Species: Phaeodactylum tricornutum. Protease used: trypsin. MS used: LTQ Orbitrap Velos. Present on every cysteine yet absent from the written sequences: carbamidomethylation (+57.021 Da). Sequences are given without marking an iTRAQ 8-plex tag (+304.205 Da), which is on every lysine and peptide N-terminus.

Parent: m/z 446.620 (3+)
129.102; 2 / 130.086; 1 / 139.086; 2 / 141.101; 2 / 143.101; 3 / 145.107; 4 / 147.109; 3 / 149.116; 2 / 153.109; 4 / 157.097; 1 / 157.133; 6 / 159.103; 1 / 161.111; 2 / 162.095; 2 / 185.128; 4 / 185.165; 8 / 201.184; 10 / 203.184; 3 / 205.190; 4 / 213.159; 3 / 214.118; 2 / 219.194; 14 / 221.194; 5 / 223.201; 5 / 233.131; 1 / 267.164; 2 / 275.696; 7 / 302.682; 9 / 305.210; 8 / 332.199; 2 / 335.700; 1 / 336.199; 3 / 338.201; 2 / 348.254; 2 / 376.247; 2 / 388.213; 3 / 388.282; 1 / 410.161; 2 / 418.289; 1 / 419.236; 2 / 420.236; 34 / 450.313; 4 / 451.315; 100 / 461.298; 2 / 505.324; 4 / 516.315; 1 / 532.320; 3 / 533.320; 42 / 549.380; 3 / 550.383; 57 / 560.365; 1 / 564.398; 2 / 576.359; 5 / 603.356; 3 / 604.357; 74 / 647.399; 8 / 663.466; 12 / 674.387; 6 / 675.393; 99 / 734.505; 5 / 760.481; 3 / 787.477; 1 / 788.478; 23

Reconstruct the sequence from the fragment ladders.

The precursor's neutral mass is 1336.838 Da, given m/z 446.620 and charge 3+.

y ladder (C-terminus first), start = water + proton (19.018):
y1 451.315: +432.297 = K(+304.21)
y2 550.383: +99.068 = V
y3 663.466: +113.083 = L/I
y4 734.505: +71.039 = A
Remainder from the last y ion to MH+: 603.34 = an unassigned stretch

We read the b series from the N-terminus, starting from a proton (1.007):
b1 420.236: +419.229 = D with the terminal +304.21
b2 533.320: +113.084 = L/I
b3 604.357: +71.037 = A
b4 675.393: +71.036 = A
b5 788.478: +113.085 = L/I
MH+ minus water minus the last b ion: 531.36 = a gap (could be K(+304.21) + V, in either order)

Match: DLAALVK, calculated mass 1336.854 Da. The steps do not tell L from I, so the letters chosen there are not shown by the ladders.

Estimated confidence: 90%
Annotation:
mz,ion
157.133,internal LA-CO
185.128,internal LA
185.165,internal LV-CO
213.159,internal LV
275.696,y2²⁺
305.210,whole tag
420.236,b1
451.315,y1
505.324,a2
533.320,b2
550.383,y2
576.359,a3
604.357,b3
647.399,a4
663.466,y3
675.393,b4
734.505,y4
760.481,a5
788.478,b5